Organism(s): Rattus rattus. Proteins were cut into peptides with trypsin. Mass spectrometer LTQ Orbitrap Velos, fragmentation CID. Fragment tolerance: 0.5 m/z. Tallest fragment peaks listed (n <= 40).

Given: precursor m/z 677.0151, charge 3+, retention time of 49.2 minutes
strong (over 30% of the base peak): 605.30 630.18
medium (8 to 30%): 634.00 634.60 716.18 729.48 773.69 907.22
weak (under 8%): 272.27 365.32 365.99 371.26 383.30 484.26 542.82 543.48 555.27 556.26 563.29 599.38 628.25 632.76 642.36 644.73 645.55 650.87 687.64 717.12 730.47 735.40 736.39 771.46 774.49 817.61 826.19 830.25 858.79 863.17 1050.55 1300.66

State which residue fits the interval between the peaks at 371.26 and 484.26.
Gap 113.00: leucine or isoleucine (L/I), residue mass 113.08.

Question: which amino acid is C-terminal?
Arginine, R.

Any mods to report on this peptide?
Affirmative: acetylation on the N-terminus, an iTRAQ 8-plex tag on K10 and carbamidomethylation on C13.

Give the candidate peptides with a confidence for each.
(+42.01)-SSPGIDGDPK(+304.21)PSC(+57.02)LPR
Conf.: 99%

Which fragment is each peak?
272.27 is y2, 365.32 is y6++, 371.26 is b4, 484.26 is b5, 599.38 is b6, 605.30 is y14+++, 630.18 is y8++, 634.00 is y15+++, 716.18 is y10++, 729.48 is y6, 730.47 is y6 13C, 771.46 is b8, 773.69 is y11++, 830.25 is y12++, 858.79 is y13++, 907.22 is y14++, 1300.66 is b10

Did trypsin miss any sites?
Count: 0.

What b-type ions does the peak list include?
b4, b5, b6, b8 and b10.

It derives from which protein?
F-box/LRR-repeat protein 16 (Fbxl16, Q5MJ12, Rattus norvegicus), residues 2 to 17.

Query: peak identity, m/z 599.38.
m/z 599.38, ion b6, the first 6 residues (SSPGID), charge 1+.